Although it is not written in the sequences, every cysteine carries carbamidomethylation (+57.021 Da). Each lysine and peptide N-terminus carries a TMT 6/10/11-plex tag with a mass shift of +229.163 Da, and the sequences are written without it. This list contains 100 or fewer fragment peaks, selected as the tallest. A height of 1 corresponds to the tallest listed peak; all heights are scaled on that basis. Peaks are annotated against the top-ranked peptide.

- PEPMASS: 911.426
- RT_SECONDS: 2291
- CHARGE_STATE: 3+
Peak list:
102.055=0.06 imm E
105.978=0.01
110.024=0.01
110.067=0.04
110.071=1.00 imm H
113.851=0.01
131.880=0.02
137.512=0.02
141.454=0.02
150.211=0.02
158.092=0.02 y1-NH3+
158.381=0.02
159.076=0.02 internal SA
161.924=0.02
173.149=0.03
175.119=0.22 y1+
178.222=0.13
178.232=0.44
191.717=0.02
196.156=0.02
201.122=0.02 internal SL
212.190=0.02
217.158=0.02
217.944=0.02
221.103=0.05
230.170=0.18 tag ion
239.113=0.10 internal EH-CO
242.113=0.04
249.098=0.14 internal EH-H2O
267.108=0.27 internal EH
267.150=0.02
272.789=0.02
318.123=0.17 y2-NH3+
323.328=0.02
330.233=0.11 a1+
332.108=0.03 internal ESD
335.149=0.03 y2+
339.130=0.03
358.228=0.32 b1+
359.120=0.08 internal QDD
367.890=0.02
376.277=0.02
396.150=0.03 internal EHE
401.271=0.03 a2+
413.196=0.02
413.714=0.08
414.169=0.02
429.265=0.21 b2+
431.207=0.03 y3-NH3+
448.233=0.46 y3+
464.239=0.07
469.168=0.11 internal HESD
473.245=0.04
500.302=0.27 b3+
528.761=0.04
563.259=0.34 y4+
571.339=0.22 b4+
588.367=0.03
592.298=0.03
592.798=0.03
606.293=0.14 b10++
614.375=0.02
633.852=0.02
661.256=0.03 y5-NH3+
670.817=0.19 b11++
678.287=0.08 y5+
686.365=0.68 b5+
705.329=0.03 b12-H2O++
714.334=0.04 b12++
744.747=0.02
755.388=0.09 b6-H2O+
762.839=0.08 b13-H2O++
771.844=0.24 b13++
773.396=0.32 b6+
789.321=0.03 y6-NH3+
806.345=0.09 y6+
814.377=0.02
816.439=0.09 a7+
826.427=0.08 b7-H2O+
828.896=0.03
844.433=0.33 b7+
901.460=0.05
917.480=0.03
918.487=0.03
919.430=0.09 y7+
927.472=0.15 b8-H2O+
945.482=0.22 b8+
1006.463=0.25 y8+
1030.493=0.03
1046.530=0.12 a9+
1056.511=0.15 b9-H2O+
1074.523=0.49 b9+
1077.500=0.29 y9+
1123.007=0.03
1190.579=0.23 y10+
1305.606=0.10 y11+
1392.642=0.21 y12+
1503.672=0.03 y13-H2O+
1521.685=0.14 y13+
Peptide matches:
1. QAAADSATEHESDIASLQDDLCR | 0.99
PTMs: only the fixed ones
Chemical formula: C107[13C]4H179N32[15N]O45S
Bond coverage: 22 of 22
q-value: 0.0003

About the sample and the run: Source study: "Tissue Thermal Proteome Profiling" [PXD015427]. The sample was sourced from Rattus norvegicus. Protein digestion was performed with trypsin. The instrument was Q Exactive, and the fragmentation method was HCD.